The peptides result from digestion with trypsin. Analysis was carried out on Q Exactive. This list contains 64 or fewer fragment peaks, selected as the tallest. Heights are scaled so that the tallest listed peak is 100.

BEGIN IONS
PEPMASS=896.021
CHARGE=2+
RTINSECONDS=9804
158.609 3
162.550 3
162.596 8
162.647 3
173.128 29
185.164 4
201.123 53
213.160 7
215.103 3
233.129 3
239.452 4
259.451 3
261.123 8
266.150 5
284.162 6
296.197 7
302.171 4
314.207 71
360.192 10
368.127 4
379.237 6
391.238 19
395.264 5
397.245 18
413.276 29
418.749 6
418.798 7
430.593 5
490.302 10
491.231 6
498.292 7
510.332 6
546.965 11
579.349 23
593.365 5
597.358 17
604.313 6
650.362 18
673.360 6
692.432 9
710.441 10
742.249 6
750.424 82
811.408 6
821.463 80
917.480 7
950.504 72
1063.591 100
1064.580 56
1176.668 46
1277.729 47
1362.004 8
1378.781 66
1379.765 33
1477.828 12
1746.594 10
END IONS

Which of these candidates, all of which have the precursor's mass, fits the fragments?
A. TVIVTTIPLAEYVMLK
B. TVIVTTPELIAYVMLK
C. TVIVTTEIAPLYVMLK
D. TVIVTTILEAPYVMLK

TVIVTTILEAPYVMLK, option D.

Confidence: 99%
Assignments:
1063.591 y9
750.424 y6
821.463 y7
950.504 y8
314.207 b3
1378.781 y12
201.123 b2
1277.729 y11
1176.668 y10
173.128 a2
413.276 b4
391.238 y3
597.358 b6-H2O
1477.828 y13
710.441 b7-H2O
360.192 internal-PYV
490.302 y4
261.123 internal-PY
296.197 b3-H2O
213.160 internal-VI
284.162 internal-VTT-H2O
604.313 internal-PYVML
491.231 internal-PYVM
395.264 b4-H2O
185.164 internal-VI-CO
302.171 internal-VTT
233.129 internal-PY-CO